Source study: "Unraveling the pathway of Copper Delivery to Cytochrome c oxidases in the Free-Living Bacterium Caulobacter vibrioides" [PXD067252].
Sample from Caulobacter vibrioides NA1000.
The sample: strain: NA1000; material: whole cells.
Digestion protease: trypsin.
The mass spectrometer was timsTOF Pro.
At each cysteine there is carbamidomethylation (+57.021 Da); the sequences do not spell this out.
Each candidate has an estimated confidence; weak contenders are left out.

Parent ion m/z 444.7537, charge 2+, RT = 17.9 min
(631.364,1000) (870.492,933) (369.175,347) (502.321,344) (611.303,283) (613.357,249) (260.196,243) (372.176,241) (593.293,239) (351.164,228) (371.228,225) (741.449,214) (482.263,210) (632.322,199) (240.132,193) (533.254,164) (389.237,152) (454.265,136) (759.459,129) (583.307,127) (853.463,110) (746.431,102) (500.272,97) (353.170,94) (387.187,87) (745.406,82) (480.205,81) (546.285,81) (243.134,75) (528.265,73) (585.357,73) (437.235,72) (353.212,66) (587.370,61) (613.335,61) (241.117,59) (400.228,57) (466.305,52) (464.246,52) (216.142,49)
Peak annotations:
260.196	y2 +LK
389.237	y3 +E
502.321	y4 +L
631.364	y5 +E
759.459	y6 +K
387.187	b3 +EKE
500.272	b4 +L
371.228	y3-H2O
613.357	y5-H2O
741.449	y6-H2O
240.132	b2-H2O
241.117	b2-NH3
369.175	b3-H2O
482.263	b4-H2O
611.303	b5-H2O
243.134	int. EL
372.176	int. ELE
Peptide candidates:
* EKELELK (prob. 0.99)
Modifications: none; Calculated mass: 887.4964 Da; Backbone bonds with an ion: 5 of 6; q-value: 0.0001; Protein's organism: Caulobacter vibrioides